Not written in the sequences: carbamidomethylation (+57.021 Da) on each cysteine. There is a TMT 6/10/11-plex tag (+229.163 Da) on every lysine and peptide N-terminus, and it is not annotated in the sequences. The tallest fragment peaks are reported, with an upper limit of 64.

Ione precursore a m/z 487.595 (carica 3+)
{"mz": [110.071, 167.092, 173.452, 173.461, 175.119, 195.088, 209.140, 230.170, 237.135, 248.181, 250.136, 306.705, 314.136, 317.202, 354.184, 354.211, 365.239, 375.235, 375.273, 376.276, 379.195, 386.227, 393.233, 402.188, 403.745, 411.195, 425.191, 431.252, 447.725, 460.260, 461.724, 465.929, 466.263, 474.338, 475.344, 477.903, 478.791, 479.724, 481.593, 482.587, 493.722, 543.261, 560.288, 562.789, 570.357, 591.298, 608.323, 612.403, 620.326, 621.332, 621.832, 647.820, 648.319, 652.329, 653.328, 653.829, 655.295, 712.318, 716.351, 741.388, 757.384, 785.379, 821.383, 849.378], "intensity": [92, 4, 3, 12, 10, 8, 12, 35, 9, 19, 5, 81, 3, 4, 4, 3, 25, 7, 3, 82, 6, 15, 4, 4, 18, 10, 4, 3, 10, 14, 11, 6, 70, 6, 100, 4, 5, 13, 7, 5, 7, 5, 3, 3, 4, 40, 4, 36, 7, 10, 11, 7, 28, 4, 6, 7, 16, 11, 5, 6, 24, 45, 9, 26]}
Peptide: YM(+15.99)DGHHVK - 0.99
Elemental formula: C59[13C]8H103N15[15N]2O17S
Share of listed intensity explained: 74%
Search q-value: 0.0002
From protein: Mitochondrial import inner membrane translocase subunit TIM50 (TIMM50, Q3ZCQ8)
Protein positions: 225-232
Neutral mass: 1459.763 Da
Residues whose order the peaks leave open: M2-D3
Annotated peaks: 110.071 = immonium H, 167.092 = internal-GH-CO, 195.088 = internal-GH, 209.140 = internal-HV-CO, 230.170 = whole tag, 237.135 = internal-HV, 306.705 = y3++, 365.239 = a1, 375.235 = y4++, 376.276 = y1, 393.233 = b1, 403.745 = y5++, 425.191 = b5++, 466.263 = p-CH4SO+++, 475.344 = y2, 481.593 = p-H2O+++, 493.722 = b6++, 543.261 = b7++, 591.298 = b3-CH4SO, 612.403 = y3, 648.319 = b4-CH4SO, 655.295 = b3, 712.318 = b4, 785.379 = b5-CH4SO, 821.383 = a5, 849.378 = b5

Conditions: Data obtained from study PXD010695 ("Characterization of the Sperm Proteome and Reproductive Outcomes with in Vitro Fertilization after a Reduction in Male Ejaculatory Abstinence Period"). The sample material stems from Homo sapiens. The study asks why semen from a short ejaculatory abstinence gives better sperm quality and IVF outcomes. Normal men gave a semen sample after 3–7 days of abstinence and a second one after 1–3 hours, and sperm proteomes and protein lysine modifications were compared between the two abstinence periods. Sample details: material: sperm from semen; clinical group: normal. Peptides were produced with trypsin as the protease. Fragmentation was carried out by HCD, with Orbitrap Fusion as the instrument.